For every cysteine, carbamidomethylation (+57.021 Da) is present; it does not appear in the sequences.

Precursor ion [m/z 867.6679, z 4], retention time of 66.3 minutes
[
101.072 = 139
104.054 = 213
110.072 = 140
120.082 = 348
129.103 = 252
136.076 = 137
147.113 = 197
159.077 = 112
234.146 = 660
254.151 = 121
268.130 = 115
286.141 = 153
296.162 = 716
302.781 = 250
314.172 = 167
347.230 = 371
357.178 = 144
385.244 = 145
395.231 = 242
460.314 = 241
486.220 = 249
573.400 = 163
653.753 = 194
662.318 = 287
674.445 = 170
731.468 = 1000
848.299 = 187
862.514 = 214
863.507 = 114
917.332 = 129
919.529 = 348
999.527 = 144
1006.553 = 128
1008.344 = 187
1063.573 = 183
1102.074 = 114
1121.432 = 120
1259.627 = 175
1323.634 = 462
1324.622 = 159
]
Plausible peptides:
- [+27.9949]-KEAESCDCLQGFQLTHSLGGGTGSGMGTLLISK	90%
Formula: C144H235N41O52S3; Calculated mass: 3466.6167 Da; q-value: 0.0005; Measured neutral mass: 3466.642 Da; Order not shown by the fragments: K1-E2, S5-D7, Q10-G11, F12-T22
Fragment matches: 101.072 (Q immonium) | 104.054 (M immonium) | 110.072 (H immonium) | 120.082 (F immonium) | 129.103 (a1) | 147.113 (y1) | 159.077 (internal GT) | 234.146 (y2) | 268.130 (b2-H2O) | 286.141 (b2) | 347.230 (y3) | 357.178 (b3) | 385.244 (internal GTLL) | 460.314 (y4) | 486.220 (b4) | 573.400 (y5) | 653.753 (b11^2+) | 674.445 (y6) | 731.468 (y7) | 848.299 (b7) | 862.514 (y8) | 919.529 (y9) | 999.527 (y21-NH3^2+) | 1006.553 (y10) | 1008.344 (b8) | 1063.573 (y11) | 1121.432 (b9)

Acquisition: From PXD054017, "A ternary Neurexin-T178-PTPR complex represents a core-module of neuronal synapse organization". Species in the dataset: Mus musculus and Rattus norvegicus. The proteins had been digested by trypsin. Fragmented by HCD.